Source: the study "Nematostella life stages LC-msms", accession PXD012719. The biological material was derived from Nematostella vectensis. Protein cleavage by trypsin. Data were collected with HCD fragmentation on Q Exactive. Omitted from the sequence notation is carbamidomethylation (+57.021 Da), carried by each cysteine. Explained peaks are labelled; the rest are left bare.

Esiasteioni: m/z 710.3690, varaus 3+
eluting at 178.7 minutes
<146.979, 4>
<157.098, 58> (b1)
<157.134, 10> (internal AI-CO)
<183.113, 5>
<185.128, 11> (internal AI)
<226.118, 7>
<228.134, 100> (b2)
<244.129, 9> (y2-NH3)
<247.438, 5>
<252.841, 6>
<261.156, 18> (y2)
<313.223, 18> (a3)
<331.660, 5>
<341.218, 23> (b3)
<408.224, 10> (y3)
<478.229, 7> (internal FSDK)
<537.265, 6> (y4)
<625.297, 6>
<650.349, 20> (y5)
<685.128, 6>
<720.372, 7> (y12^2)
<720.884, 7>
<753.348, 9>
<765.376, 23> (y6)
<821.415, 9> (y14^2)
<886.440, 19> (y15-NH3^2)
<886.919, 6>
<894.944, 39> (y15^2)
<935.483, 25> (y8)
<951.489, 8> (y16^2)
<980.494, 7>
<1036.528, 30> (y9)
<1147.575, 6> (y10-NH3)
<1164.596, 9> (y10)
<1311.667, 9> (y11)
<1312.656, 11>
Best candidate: [Carbamyl]-LAIFSDKFQTGLDLEFNK (prob. 90%)
PTMs: carbamylation on the N-terminus; Formula: C98H149N23O30; Calculated monoisotopic mass: 2128.0841 Da; Precursor error: +0.5 ppm; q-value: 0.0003; Protein match: Vitellogenin (NEMVEDRAFT_v1g205229, A7S177); Protein positions: 717-734; Organism: Nematostella vectensis; Precursor neutral mass: 2128.085 Da